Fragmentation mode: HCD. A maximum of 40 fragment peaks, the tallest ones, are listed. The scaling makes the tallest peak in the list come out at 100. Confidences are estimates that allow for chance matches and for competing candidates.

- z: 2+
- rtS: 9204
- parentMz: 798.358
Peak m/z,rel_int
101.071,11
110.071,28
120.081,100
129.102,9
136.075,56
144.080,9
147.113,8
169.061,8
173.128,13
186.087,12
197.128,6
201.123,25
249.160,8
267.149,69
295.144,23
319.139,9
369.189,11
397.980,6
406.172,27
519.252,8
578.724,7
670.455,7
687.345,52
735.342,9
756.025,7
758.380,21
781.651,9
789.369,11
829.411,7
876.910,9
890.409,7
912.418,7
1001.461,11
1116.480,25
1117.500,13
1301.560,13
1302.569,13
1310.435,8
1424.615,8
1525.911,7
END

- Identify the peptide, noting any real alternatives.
  FFGQDGDAAPALSHY
P(correct): 0.99

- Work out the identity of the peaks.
  319.14 y2, 406.17 y3, 519.25 y4, 687.35 y6, 758.38 y7, 829.41 y8, 1001.46 y10, 1116.48 y11, 1301.56 y13, 295.14 b2, 267.15 a2, 789.37 p-H2O^2, 173.13 internal LS-CO, 186.09 internal GQ, 201.12 internal LS, 101.07 Q immonium, 110.07 H immonium, 120.08 F immonium, 136.08 Y immonium, 1302.57 y13 13C

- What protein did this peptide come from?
  Non-lysosomal glucosylceramidase (GBA2, Q9HCG7), residues 433 to 447.

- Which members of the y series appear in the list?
  y2, y3, y4, y6, y7, y8, y10, y11 and y13.

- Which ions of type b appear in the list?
  b2.